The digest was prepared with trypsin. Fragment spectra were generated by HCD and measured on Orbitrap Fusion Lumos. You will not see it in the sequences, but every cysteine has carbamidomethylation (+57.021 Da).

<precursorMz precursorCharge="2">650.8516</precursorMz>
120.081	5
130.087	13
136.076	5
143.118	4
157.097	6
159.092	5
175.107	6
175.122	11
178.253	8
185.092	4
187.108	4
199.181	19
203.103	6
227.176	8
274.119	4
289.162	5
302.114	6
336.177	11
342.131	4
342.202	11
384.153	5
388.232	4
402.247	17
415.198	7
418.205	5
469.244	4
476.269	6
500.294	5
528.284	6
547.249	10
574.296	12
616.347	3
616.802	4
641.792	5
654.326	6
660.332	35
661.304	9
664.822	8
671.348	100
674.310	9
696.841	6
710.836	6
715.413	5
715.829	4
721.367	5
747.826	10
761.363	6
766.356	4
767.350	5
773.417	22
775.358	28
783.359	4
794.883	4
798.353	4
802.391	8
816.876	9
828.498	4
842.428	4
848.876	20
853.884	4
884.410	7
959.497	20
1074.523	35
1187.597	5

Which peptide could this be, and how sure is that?
LLDWILEENR
Match confidence: 99%

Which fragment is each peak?
159.09 is W immonium | 199.18 is a2 | 227.18 is b2 | 289.16 is y2 | 342.20 is b3 | 415.20 is LDW internal | 418.21 is y3 | 528.28 is b4 | 547.25 is y4 | 660.33 is y5 | 773.42 is y6 | 959.50 is y7 | 1074.52 is y8 | 1187.60 is y9

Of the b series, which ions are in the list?
b2, b3 and b4.

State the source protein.
FAD dependent oxidoreductase (Moth_1949, Q2RH42), residues 13 to 22; the same sequence is also encoded elsewhere (other genes: 2).

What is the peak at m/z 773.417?
Identity of m/z 773.417: y6 - the last 6 residues (ILEENR), charge 1+.

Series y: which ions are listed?
y2, y3, y4, y5, y6, y7, y8 and y9.